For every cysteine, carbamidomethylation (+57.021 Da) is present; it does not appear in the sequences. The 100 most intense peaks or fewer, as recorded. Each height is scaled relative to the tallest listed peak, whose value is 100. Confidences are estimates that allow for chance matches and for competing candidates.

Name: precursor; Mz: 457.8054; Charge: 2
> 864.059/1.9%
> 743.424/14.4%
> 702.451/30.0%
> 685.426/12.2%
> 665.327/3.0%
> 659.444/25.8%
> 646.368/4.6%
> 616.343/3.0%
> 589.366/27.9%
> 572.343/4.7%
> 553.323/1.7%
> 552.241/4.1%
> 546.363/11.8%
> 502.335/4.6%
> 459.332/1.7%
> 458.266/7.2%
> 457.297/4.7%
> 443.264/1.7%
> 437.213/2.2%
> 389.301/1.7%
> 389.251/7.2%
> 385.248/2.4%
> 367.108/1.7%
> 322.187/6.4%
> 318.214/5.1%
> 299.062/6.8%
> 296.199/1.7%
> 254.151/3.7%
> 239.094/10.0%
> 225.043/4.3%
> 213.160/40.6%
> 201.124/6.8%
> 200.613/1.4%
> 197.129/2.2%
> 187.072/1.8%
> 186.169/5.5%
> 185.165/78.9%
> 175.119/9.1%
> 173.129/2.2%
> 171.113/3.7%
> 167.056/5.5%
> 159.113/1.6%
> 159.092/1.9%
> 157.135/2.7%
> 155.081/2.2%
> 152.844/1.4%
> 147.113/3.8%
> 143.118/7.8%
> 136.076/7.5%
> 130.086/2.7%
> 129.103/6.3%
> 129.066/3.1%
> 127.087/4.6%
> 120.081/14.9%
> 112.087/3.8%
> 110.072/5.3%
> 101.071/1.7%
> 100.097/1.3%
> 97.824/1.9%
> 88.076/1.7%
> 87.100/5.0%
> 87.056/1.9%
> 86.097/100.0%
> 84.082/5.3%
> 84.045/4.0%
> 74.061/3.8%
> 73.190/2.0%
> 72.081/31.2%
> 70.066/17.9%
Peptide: LVISIAK[+43.0058]K
P(correct): 90%
Calculated monoisotopic mass: 913.5961 Da; Matched intensity: 62%; Backbone bonds with an ion: 6 of 7; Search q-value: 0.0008; Protein: RNA polymerase sigma factor RpoD (rpoD, P26480); Position in protein: 390-397; Species: Pseudomonas aeruginosa; Observed mass: 913.596 Da
Assignments: y1 147.113 | y2 318.214 | y3 389.251 | y4 502.335 | y5 589.366 | y6 702.451 | b2 213.160 | y1-H2O 129.103 | y1-NH3 130.086 | y5-NH3 572.343 | y6-NH3 685.426 | a2 185.165 | internal-IS-CO 173.129 | internal-IS 201.124 | internal-ISIA 385.248 | internal-SIAK[+43.0058] 443.264 | imm V 72.081 | imm K-NH3 84.082 | imm L/I 86.097 | imm L/I iso1 87.100 | a2 iso1 186.169

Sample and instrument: The sample is from Pseudomonas aeruginosa BWHPSA046. Sample details: strain: PAO1; material: total cell lysate; extract: streptavidin enrichment of desthiobiotin-clicked proteins. Protein cleavage by trypsin. Data were collected on Q Exactive Plus. Multiply charged fragments may be listed at their singly charged m/z, since the data were charge-deconvoluted.